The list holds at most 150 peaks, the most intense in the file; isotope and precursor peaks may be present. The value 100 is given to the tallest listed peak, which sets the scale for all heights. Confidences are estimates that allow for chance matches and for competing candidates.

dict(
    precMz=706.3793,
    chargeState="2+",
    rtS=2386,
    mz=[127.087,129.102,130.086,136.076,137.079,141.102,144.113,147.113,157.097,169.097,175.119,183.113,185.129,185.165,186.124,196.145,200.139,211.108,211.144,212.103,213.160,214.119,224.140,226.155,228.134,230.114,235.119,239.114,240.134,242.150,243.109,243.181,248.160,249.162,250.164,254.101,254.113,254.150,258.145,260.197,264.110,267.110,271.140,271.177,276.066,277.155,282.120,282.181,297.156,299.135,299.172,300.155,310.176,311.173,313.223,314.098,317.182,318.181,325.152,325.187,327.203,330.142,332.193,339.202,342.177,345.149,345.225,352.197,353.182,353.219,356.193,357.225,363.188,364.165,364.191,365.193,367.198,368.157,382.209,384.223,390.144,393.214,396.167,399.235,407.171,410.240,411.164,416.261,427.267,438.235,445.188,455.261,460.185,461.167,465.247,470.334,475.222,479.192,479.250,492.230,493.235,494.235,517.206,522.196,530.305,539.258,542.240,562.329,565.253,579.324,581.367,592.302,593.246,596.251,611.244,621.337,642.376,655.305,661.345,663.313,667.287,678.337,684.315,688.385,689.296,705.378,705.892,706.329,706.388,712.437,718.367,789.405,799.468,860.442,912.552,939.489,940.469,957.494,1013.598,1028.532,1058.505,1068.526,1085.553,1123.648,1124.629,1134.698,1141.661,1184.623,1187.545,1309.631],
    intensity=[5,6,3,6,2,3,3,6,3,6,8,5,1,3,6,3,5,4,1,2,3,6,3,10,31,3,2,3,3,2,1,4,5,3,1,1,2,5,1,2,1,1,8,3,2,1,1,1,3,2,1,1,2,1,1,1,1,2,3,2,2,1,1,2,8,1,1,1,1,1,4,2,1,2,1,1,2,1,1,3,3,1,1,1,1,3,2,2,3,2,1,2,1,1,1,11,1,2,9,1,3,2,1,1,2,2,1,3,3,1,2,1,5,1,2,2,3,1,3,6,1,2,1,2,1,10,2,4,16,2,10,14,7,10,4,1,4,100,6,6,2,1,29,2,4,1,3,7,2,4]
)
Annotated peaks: y10 957.494, b2 228.134, y12 1085.553, y8 789.405, y7 718.367, y9 860.442, y10^2 479.250, y1 175.119, int. NVGA 342.177, int. NVG 271.140, y13 1184.623, int. VG-28 129.102, int. NV 214.119, y11 1028.532, int. AP 169.097, int. NV-28 186.124, a2 200.139, b2-17 211.108, int. NAAV 356.193, y10-17 940.469, int. AP-28 141.102, int. APA 240.134, int. GAPA 297.156, b4 384.223, a5 427.267, int. VG 157.097, y6 661.345, b5-17 438.235, b4-17 367.198, b3 327.203, int. AAV 242.150, b5 455.261, b3-17 310.176, int. VGAP 325.187, y4 416.261, y5 530.305, y12-17 1068.526, y3 345.225, y4-17 399.235, int. PAAGMN 542.240, int. APAA 311.173
Best match: LNVGAPAAGMNAAVR
Estimated confidence: possible
Also possible: INVGAPAAGMNAAVR (possible)

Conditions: Sample: Homo sapiens. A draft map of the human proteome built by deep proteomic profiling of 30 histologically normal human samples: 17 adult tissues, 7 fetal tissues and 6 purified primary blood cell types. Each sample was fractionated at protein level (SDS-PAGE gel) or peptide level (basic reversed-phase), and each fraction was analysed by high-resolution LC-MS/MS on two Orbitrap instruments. The sample: clinical group: histologically normal; time: adult; material: CD4+ T cells; extract: basic reversed-phase peptide fractionation; method: basic reversed-phase fractionation, LTQ Orbitrap Elite; fraction: 11. Fragmentation: HCD.